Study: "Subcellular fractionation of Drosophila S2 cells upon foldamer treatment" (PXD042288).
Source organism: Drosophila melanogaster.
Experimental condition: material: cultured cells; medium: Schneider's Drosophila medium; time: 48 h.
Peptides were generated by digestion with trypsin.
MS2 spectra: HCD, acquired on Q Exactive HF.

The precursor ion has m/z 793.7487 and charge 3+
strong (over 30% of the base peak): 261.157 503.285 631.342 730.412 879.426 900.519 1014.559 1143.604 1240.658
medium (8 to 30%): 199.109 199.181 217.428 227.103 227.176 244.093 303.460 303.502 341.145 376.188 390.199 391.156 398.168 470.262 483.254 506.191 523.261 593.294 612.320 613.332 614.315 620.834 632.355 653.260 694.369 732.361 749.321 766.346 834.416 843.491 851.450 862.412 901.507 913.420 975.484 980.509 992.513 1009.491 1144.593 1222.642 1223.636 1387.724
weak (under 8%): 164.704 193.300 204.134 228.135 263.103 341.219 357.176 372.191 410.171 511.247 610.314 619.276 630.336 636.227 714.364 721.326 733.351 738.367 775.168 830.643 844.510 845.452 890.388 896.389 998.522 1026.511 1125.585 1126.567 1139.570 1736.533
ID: ILNEFDFIFPENGLVQIEGGK, probability 0.99
PTMs: none; Elemental formula: C111H167N25O33; Theoretical neutral mass: 2378.2158 Da; Share of listed intensity explained: 72%; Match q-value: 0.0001; Taxon: Drosophila melanogaster; Measured neutral mass: 2378.224 Da
Peak labels: 1240.658 [y12] | 730.412 [y7] | 1014.559 [y10] | 631.342 [y6] | 900.519 [y9] | 261.157 [y3] | 879.426 [b7] | 1143.604 [y11] | 503.285 [y5] | 620.834 [y12 2+] | 612.320 [y12-NH3 2+] | 199.109 [PE-CO internal] | 390.199 [y4] | 1223.636 [y12-NH3] | 199.181 [a2] | 732.361 [b6] | 694.369 [y13 2+] | 614.315 [y6-NH3] | 843.491 [y8] | 992.513 [b8] | 227.103 [PE internal] | 506.191 [NEFD internal] | 470.262 [b4] | 975.484 [b8-NH3] | 341.145 [PEN internal] | 613.332 [y6-H2O] | 523.261 [FDFI internal] | 398.168 [PENG internal] | 1387.724 [y13] | 1222.642 [y12-H2O] | 227.176 [b2] | 376.188 [DFI internal] | 244.093 [NE internal] | 1125.585 [y11-H2O] | 1139.570 [b9] | 228.135 [LN internal] | 410.171 [FDF internal] | 1126.567 [y11-NH3] | 372.191 [y4-H2O] | 263.103 [FD internal] | 204.134 [y2] | 357.176 [LNE internal] | 341.219 [b3]